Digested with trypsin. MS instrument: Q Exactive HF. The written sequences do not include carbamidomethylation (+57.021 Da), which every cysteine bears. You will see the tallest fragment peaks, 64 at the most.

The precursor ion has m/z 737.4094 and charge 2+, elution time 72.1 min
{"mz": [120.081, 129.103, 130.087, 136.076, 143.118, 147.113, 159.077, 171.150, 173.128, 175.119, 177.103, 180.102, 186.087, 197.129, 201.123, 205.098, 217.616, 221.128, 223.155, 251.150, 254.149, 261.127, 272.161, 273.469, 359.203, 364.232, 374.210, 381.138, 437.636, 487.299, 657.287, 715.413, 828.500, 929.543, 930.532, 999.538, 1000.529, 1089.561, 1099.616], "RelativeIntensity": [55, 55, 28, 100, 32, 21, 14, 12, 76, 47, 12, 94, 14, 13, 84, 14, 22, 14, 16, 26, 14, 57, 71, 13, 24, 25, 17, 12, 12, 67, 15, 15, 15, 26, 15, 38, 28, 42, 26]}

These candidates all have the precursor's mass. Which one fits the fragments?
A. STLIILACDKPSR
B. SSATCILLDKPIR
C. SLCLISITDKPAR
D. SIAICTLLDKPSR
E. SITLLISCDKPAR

The answer is D. b and y ion matches: 3 for A, 2 for B, 2 for C, 9 for D and 2 for E.

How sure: 99%
Ions assigned: 175.119 = y1; 359.203 = y3; 487.299 = y4; 715.413 = y6; 828.500 = y7; 929.543 = y8; 1089.561 = y9; 201.123 = b2; 272.161 = b3; 254.149 = b3-H2O; 173.128 = a2